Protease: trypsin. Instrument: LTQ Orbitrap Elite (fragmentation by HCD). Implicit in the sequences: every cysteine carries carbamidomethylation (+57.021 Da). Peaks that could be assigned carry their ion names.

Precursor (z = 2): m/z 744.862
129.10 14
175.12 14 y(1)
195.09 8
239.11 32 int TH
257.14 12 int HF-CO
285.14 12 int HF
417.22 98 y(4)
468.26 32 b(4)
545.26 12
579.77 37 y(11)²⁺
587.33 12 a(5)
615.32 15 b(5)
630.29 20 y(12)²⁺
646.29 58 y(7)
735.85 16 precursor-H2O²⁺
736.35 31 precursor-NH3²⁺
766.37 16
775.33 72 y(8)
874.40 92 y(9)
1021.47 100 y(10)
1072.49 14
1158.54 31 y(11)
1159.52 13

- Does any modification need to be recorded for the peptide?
  No, nothing to report.

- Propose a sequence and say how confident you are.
  KTTHFVEGGDAGNR [99%]

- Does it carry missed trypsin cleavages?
  Count: 1. Location: after K1.

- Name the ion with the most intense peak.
  The ion y(10) accounts for m/z 1021.47: the last 10 residues (FVEGGDAGNR), charge 1+.

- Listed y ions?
  y1, y4, y7, y8, y9, y10, y11 and y12.

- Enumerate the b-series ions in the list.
  b4 and b5.